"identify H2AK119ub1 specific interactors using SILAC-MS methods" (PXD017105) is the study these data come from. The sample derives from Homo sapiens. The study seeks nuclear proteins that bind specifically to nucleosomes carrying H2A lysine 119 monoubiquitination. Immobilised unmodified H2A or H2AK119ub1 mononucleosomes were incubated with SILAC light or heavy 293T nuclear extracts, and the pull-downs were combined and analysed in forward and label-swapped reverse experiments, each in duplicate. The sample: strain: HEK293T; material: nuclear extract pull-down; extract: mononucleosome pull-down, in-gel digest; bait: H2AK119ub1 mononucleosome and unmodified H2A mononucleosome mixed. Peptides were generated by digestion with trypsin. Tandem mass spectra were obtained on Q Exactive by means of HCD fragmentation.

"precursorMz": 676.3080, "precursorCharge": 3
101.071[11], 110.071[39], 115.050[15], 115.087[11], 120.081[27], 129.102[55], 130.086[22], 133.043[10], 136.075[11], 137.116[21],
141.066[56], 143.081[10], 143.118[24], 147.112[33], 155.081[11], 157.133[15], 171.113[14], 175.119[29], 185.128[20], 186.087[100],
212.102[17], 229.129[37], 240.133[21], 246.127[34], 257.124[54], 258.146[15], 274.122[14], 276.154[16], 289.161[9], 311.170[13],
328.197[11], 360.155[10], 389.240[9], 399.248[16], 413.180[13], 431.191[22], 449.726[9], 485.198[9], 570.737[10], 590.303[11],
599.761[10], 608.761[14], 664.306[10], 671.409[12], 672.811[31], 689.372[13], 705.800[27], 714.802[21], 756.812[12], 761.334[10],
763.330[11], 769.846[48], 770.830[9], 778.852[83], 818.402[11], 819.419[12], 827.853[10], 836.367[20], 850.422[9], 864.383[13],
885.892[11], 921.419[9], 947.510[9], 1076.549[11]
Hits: {"GGAAVDPDSGLEHSAHVLEK with a calcium ion in place of two protons (+37.947 Da); the site is not settled": "40%"}
Neutral mass: 2025.902 Da
Annotated peaks: b(3) (186.087), y(14)^2+ (778.852), y(1)-18 (129.102), b(4) (257.124), y(14)-18^2+ (769.846), imm(H) (110.071), a(4) (229.129), y(1) (147.112), y(12)^2+ (672.811), int AV-28 (143.118), y(1)-17 (130.086), y(15)^2+ (836.367), y(2) (276.154), b(2) (115.050), y(2)-18 (258.146), int AV (171.113), y(16)^2+ (885.892), int AA-28 (115.087), y(12)-17^2+ (664.306), int AA (143.081), y(15)-17^2+ (827.853), y(17)^2+ (921.419), y(3) (389.240)